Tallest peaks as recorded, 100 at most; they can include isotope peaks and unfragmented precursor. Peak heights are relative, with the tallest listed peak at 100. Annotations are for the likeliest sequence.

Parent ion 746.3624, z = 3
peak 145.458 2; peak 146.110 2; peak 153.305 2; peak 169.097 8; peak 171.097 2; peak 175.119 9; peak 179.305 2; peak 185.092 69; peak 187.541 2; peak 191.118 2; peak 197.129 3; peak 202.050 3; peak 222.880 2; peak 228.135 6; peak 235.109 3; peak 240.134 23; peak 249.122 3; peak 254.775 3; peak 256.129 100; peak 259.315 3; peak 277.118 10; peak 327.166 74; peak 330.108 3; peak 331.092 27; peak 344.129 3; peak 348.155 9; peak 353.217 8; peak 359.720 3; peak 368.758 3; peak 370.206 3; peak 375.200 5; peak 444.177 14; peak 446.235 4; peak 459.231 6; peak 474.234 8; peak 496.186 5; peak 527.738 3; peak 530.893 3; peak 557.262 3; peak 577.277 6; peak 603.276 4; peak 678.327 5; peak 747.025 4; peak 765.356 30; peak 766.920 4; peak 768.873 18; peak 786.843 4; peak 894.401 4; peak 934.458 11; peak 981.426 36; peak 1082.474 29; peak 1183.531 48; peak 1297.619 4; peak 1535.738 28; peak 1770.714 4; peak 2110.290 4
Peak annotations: 175.119 y1 +R; 375.200 y3 +AE; 446.235 y4 +A; 577.277 y5 +M; 678.327 y6 +T; 765.356 y7 +S; 894.401 y8 +E; 981.426 y9 +S; 1082.474 y10 +T; 1183.531 y11 +T; 1535.738 y15; 185.092 b2 +[Acetyl]-AA; 256.129 b3 +A; 327.166 b4 +A; 474.234 b5 +F; 603.276 b6 +E; 228.135 a3; 169.097 internal-PA; 197.129 internal-VP; 240.134 internal-PAA; 249.122 internal-FE-CO; 277.118 internal-FE; 348.155 internal-AFE; 353.217 internal-PAAL
Interpretation: [Acetyl]-AAAAFEVPAALTTSESTMAAER 0.99
PTMs: acetylation on the N-terminus
Calculated mass: 2236.0682 Da
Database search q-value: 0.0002
Precursor neutral mass: 2236.065 Da
Order not shown by the fragments: A1-A2, P8-L11, A20-E21

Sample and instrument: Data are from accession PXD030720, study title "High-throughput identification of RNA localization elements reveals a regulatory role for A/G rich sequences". The material is from Mus musculus. Sample conditions: material: RNA pull-down eluate from differentiated neuronal cell lysate; extract: desthiobiotinylated RNA affinity purification. Digestion was done with trypsin. The spectra were recorded on Q Exactive HF. Multiply charged fragments may be listed at their singly charged m/z, since the data were charge-deconvoluted.